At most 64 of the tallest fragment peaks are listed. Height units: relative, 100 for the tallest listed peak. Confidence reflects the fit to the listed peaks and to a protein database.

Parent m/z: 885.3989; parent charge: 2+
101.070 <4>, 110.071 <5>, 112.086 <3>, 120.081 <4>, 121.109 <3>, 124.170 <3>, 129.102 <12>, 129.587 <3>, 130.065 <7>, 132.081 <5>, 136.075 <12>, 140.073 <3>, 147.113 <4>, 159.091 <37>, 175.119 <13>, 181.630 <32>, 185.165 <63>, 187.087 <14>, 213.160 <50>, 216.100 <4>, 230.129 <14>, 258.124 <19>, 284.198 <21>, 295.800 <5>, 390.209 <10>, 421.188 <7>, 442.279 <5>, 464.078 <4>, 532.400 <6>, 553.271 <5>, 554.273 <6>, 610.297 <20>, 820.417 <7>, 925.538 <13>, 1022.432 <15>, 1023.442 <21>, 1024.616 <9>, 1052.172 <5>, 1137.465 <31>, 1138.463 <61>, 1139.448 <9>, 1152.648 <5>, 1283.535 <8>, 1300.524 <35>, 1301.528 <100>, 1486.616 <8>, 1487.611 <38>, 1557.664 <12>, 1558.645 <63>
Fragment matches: 101.070: imm Q; 112.086: imm R-NH3; 136.075: imm Y; 159.091: imm W; 175.119: y1; 185.165: a2; 213.160: b2; 284.198: b3; 390.209: y3; 421.188: int(AWY); 553.271: y4; 610.297: y5; 1022.432: y8; 1137.465: y9; 1300.524: y10; 1486.616: y11; 1557.664: y12
ID: VIAWYDN(-nh3)EWGYSQR 0.70
Measured neutral mass: 1768.783 Da

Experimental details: organism=Arabidopsis thaliana. Recorded for this sample: genotype: DCS3 overexpression (HA tag); treatment: immunoprecipitation bait DCS3 (HA tag). Protease used: trypsin. Instrument: Orbitrap Fusion; fragmentation: HCD.